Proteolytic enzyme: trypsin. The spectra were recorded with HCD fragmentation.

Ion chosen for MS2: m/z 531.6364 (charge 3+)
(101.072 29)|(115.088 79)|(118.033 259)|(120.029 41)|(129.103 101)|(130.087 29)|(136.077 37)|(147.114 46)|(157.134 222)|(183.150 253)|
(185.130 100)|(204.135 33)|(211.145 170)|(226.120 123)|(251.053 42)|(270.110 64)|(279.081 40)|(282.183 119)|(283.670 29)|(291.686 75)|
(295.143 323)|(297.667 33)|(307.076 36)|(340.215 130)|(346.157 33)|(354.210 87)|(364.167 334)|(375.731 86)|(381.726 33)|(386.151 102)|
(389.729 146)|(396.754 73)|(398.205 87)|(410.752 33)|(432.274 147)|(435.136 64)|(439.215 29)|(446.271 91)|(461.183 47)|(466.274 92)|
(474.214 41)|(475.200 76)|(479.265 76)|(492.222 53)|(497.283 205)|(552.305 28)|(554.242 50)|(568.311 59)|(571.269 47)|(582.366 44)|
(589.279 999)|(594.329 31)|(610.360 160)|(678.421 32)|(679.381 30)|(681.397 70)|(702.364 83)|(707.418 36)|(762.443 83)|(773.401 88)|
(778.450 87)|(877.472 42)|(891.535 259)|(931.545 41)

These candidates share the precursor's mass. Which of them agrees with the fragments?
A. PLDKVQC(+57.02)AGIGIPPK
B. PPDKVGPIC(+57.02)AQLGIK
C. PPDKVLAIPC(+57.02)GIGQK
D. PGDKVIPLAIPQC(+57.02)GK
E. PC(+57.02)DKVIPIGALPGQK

D: PGDKVIPLAIPQC(+57.02)GK.

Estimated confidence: 99%
Fragment assignments:
  147.11 y1
  204.14 y2
  364.17 y3
  492.22 y4
  589.28 y5
  295.14 y5(2+)
  702.36 y6
  773.40 y7
  270.11 b3
  398.21 b4
  610.36 b6
  707.42 b7
  354.21 b7(2+)
  410.75 b8(2+)
  891.54 b9
  446.27 b9(2+)
  129.10 y1-18
  130.09 y1-17
  346.16 y3-18
  474.21 y4-18
  475.20 y4-17
  479.27 b5-18
  582.37 a6
  157.13 LA-28 internal
  183.15 IP-28 internal
  185.13 LA internal
  211.15 IP internal
  226.12 PQ internal
  282.18 PLA internal
  386.15 PQC(+57.02) internal
  101.07 Q immonium